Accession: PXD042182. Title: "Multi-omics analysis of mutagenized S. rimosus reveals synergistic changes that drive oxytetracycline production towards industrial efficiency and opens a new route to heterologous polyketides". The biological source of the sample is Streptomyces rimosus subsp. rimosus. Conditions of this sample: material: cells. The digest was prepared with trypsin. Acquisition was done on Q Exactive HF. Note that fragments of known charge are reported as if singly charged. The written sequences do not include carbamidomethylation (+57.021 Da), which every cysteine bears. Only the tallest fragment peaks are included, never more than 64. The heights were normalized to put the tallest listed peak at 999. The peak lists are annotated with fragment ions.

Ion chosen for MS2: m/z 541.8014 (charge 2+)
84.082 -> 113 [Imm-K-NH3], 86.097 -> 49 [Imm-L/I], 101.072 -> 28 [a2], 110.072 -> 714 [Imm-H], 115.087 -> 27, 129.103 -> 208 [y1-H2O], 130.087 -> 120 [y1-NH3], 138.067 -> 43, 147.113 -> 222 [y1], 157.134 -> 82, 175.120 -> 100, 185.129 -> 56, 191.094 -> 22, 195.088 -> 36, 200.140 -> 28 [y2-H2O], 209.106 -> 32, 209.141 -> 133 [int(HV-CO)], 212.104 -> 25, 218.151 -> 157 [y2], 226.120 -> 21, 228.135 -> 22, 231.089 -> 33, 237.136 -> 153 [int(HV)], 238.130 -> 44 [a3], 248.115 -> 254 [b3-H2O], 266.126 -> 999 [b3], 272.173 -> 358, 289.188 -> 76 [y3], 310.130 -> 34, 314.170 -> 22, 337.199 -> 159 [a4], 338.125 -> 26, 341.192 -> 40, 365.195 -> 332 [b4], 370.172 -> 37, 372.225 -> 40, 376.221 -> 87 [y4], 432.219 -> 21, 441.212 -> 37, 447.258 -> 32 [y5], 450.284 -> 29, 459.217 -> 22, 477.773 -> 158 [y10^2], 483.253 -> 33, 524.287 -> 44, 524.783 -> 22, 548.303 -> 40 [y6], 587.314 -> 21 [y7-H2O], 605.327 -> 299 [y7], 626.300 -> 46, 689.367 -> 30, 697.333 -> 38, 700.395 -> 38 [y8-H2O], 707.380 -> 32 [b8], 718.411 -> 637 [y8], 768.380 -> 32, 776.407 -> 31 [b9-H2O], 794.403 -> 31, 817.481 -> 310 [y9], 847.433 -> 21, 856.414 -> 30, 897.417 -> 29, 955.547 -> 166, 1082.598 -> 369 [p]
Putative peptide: GAHVIGTASAAK (0.99)
Modified residues: none
Elemental formula: C46H79N15O15
Error: +0.2 ppm
Matched intensity: 78%
Bonds covered: 10 of 11
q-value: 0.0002
Source protein: Quinone oxidoreductase 1 (qorA7, A0ABY3YZH9)
Location: 186-197
Protein's organism: Streptomyces rimosus